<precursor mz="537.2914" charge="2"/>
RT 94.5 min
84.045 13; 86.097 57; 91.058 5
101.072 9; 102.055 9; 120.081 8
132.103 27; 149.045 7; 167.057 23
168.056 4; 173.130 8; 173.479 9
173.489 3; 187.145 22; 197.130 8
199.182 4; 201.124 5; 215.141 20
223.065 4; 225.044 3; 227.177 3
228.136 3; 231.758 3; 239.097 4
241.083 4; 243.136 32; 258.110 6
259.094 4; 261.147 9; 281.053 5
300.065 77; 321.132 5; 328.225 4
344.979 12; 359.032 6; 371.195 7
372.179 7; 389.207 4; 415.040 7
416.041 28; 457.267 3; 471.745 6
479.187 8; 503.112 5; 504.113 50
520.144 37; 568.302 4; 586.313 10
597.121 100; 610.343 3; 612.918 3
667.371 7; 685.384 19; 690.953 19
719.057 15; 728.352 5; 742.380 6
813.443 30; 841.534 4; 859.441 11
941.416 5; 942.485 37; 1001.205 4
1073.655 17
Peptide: TLLEEVQEL
Confidence in the match: 99%
Mods: none
Share of listed intensity explained: 40%
From protein: Phospholipid-transporting ATPase IB (ATP8A2, Q9NTI2)
Protein positions: 1099-1107
Taxon: Homo sapiens
Measured neutral mass: 1072.568 Da
Order taken from the database: T1-L2
Peak annotations: {"immonium E-H2O": 84.05, "immonium L/I": 86.10, "immonium Q": 101.07, "immonium E": 102.06, "y1": 132.10, "a2": 187.15, "b2-H2O": 197.13, "b2": 215.14, "y2-H2O": 243.14, "y2": 261.15, "b3": 328.23, "y3-H2O": 371.20, "y3-NH3": 372.18, "y3": 389.21, "b4": 457.27, "b5-H2O": 568.30, "b5": 586.31, "b6-H2O": 667.37, "b6": 685.38, "y6-H2O": 728.35, "b7": 813.44, "y7": 859.44, "b8": 942.49}

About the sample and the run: Origin (species): Homo sapiens. Sample conditions: run type: fraction series; strain: SK-N-MC expressing HLA-A*02:01; material: cells; health: Ewing sarcoma; treatment: untreated; extract: HLA class I peptides (bb7.2 immunoprecipitation); fraction: 2. The peptides under study were measured in the absence of a protease digestion step. Data acquired on Orbitrap Fusion.